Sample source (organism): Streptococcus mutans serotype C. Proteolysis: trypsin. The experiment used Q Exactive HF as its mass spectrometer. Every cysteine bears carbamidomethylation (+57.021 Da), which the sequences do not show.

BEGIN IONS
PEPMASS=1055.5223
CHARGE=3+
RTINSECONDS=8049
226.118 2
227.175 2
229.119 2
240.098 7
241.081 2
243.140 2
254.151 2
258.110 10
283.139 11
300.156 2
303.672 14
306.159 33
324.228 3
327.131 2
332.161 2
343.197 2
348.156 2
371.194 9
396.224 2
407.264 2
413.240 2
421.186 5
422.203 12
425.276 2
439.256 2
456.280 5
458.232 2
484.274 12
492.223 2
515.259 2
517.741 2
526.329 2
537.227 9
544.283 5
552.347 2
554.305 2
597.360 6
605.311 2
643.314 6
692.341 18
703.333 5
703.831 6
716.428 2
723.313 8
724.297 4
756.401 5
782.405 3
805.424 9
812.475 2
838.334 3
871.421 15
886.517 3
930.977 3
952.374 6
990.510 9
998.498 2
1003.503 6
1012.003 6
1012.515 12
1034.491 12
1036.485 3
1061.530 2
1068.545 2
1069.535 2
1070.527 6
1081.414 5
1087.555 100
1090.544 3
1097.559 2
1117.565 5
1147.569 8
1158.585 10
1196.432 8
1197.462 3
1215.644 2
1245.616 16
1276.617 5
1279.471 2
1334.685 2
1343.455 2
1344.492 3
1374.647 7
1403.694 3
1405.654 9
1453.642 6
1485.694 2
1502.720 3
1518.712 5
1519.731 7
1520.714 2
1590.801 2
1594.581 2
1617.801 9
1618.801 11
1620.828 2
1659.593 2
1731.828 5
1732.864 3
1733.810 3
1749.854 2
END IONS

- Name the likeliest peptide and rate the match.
  LAADLIGSSWTFASLEQESAPGQISLADMR
Conf.: 99%

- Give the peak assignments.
  internal APG = 226.118, internal LI = 227.175, internal DL = 229.119, internal EQ-H2O = 240.098, internal EQ = 258.110, internal PGQ = 283.139, internal ADL = 300.156, y2 = 306.159, a4 = 343.197, b4 = 371.194, internal PGQI = 396.224, internal ADLI = 413.240, y3 = 421.186, a5 = 456.280, y8-H2O++ = 458.232, b5 = 484.274, y4 = 492.223, y10++ = 544.283, b6 = 597.360, y5 = 605.311, y6 = 692.341, y7 = 805.424, y9 = 990.510, y10-H2O = 1069.535, y10-NH3 = 1070.527, y10 = 1087.555, b11-H2O = 1097.559, y11 = 1158.585, y12 = 1245.616, y13 = 1374.647, y14-NH3 = 1485.694, y14 = 1502.720